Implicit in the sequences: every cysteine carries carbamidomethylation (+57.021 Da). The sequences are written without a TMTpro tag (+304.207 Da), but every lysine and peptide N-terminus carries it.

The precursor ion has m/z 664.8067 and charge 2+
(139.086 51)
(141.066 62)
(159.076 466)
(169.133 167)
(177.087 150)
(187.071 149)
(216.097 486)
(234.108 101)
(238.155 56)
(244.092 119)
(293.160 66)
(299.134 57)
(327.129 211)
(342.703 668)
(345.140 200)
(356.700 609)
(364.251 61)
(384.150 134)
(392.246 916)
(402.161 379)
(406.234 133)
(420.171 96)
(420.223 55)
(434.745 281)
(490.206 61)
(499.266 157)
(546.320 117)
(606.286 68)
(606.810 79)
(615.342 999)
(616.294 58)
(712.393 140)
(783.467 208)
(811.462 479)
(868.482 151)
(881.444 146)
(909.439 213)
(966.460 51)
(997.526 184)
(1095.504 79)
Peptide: SPGS[+79.9663]PVGEGTG
Match probability: 99%
Molecular formula: C46[13C]7H87N12[15N]2O23P
Calculated monoisotopic mass: 1327.5982 Da
Error: +0.5 ppm
Share of listed intensity explained: 65%
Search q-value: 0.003
Source protein: Alpha-adducin (ADD1, P35611)
Residues: 355-365
Organism: Homo sapiens
Neutral mass: 1327.599 Da
Specificity: one end was not made by the enzyme
Residues whose order the peaks leave open: P2-G3, P5-V6, T10-G11
Interpreted peaks:
y2-H2O 159.076
y2 177.087
int(GE) 187.071
y3-H2O 216.097
y3 234.108
int(GEG) 244.092
y4-H2O 345.140
a1 364.251
b1 392.246
y5-H2O 402.161
y5 420.171
b3 546.320
b4-H3PO4 615.342
y7 616.294
b5-H3PO4 712.393
b6-H3PO4 811.462
b7-H3PO4 868.482
a6 881.444
b6 909.439
b7 966.460
b8-H3PO4 997.526
b8 1095.504

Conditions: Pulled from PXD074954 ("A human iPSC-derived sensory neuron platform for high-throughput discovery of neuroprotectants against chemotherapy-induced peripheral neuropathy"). Organism: Homo sapiens. The study builds a human iPSC-derived sensory neuron model of paclitaxel-induced axon degeneration and screens kinase inhibitors for neuroprotection, identifying STE20 kinases (MAP4K4, MINK1, TNIK) as targets. This dataset holds the 24 high-pH reversed-phase fractions of one TMTpro 18plex phosphoproteome multiplex, in which the compared conditions are mixed within each run. Recorded for this sample: run type: fraction series; extract: Fe-NTA phosphopeptide enrichment; fraction: 4. Protease: trypsin. Acquisition: HCD on Orbitrap Ascend.